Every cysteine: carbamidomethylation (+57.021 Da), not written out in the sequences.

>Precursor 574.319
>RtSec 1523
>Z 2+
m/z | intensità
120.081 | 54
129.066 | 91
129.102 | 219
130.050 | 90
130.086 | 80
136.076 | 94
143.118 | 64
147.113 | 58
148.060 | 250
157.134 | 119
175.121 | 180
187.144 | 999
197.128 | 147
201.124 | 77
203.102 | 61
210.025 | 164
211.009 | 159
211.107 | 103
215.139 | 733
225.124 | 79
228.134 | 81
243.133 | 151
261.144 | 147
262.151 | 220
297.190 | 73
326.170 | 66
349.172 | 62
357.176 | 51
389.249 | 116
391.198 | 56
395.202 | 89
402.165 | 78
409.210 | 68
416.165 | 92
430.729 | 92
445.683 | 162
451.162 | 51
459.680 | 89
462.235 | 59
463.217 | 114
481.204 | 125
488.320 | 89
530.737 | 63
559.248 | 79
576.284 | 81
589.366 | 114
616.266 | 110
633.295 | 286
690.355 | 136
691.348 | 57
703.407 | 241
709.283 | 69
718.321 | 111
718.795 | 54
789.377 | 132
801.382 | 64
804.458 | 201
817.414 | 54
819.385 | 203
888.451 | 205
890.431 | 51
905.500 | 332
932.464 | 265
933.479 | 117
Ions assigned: 175.12 [y1 +R]; 389.25 [y3 +TL]; 488.32 [y4 +V]; 589.37 [y5 +T]; 703.41 [y6 +N]; 804.46 [y7 +T]; 905.50 [y8 +T]; 243.13 [b2 +EL]; 225.12 [b2-H2O]; 326.17 [b3-H2O]; 215.14 [a2]
Proposed sequence: ELTTNTVTLR, 99%
Chemical formula: C48H86N14O18
Monoisotopic mass: 1146.6245 Da
Explained intensity: 26%
Bond coverage: 7 of 9
Observed mass: 1146.623 Da
Order not fixed by the main ion series: E1-L2, T8-L9
Likely co-fragmented peptide: TLIENLNSDK (2+, m/z 573.80): 147.11 [y1]; 349.17 [y3]; 463.22 [y4]; 819.39 [y7]; 932.46 [y8]

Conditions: Conditions of this sample: organism: Plasmodium falciparum. The digesting enzyme was trypsin. Fragmentation mode: HCD.